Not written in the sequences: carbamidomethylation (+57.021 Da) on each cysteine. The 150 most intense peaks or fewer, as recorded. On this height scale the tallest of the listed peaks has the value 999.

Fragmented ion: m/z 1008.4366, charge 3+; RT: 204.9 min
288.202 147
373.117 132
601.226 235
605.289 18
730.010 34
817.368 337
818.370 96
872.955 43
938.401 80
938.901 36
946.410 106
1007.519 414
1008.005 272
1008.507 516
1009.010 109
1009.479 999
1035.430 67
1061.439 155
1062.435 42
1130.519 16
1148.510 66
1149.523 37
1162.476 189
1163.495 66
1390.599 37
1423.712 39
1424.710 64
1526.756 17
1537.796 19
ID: QLASDDEFELPCDLDLTDEPDDSDLR (0.85)
Modified residues: only the fixed ones; Theoretical neutral mass: 3022.2873 Da; Error: +0.2 ppm; Explained intensity: 41%; Precursor neutral mass: 3022.288 Da
Peak labels: [(817.37, "y(7)"), (601.23, "internal-PCDLD"), (1162.48, "y(10)"), (1061.44, "y(9)"), (288.20, "y(2)"), (373.12, "internal-PCD"), (946.41, "y(8)"), (818.37, "y(7) M+1"), (938.40, "y(16)^2"), (1035.43, "b(9)"), (1148.51, "b(10)"), (1062.44, "y(9) M+1"), (1149.52, "b(10) M+1"), (1390.60, "y(12)"), (938.90, "y(16)^2 M+1"), (605.29, "y(5)")]

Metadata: The origin of the sample is Pseudomonas putida KT2440. Sample conditions: strain: PaW85 (KT2440 isogenic); material: whole cells; genotype: wild type; medium: M9 glucose + casamino acids; time: mid-log phase. Digestion of the proteins employed trypsin. The mass spectrometer used for acquisition was LTQ Orbitrap XL.